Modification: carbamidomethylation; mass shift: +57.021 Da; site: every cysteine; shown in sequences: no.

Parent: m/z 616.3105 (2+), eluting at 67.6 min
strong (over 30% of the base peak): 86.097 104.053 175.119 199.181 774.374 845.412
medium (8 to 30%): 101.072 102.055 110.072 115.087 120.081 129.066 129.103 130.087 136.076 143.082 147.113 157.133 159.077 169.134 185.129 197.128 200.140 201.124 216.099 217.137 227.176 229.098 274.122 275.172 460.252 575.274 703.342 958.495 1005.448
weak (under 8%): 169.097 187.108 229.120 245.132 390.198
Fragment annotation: 175.119 -> y1 +R, 460.252 -> y4 +VAD, 575.274 -> y5 +D, 703.342 -> y6 +Q, 774.374 -> y7 +A, 845.412 -> y8 +A, 958.495 -> y9 +L, 143.082 -> b2 +AA, 274.122 -> b3 +M, 115.087 -> a2, 157.133 -> internal-LA-CO, 185.129 -> internal-LA, 217.137 -> internal-ML-CO, 245.132 -> internal-ML, 86.097 -> immonium L/I, 101.072 -> immonium Q, 104.053 -> immonium M
Assignment: AAMLAAQDVADR
Probability: 99%
Mods: none; Chemical formula: C50H86N16O18S; Theoretical neutral mass: 1230.6027 Da; Mass error: +3.1 ppm; Matched intensity: 53%; Taxon: Caenorhabditis elegans; Peptide ends: one end was not made by the enzyme

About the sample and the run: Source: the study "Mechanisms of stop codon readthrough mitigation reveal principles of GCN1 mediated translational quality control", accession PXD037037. The study's record names Caenorhabditis elegans and Homo sapiens. Proteolysis: trypsin. The spectra come from Q Exactive HF, and fragmentation was by HCD.